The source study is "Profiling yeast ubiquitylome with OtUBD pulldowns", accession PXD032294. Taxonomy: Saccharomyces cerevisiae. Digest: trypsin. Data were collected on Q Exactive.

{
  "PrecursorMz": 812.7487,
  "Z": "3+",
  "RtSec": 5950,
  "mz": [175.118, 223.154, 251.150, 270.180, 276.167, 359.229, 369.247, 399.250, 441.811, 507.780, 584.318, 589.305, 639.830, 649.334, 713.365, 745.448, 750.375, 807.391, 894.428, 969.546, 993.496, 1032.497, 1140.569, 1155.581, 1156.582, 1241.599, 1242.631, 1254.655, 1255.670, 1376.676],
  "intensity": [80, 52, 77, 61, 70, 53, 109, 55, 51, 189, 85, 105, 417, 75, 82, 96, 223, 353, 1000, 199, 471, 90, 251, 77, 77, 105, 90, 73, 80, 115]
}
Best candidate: IQRPLHEGTYTFVSGPTFETR
Chance of being right: 90%
Modified residues: none
Chemical formula: C110H166N30O33
Theoretical neutral mass: 2435.2234 Da
Intensity explained: 73%
Bonds covered: 9 of 20
Source protein: Purine nucleoside phosphorylase (PNP1, Q05788)
Position in protein: 201-221
Observed mass: 2435.224 Da
Marked peaks: 175.118 (y(1)), 276.167 (y(2)), 750.375 (y(6)), 807.391 (y(7)), 894.428 (y(8)), 993.496 (y(9)), 1140.569 (y(10)), 1241.599 (y(11)), 745.448 (b(6)), 507.780 (b(9)-H2O^2), 589.305 (b(10)-H2O^2), 639.830 (b(11)-H2O^2), 713.365 (b(12)-H2O^2), 223.154 (internal-LH-CO), 251.150 (internal-LH)